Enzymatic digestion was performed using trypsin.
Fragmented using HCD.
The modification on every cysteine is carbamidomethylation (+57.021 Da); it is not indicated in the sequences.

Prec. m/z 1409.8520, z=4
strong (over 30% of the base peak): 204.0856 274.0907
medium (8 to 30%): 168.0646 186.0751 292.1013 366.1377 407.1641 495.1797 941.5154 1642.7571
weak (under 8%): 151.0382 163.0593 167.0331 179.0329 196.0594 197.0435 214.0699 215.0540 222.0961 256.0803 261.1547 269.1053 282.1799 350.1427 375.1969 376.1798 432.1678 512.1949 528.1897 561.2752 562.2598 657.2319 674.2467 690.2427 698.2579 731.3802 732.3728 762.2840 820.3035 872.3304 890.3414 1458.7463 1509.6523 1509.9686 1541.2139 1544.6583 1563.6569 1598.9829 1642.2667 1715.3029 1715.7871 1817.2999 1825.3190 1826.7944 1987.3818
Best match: no reliable match
Measured neutral mass: 5635.379 Da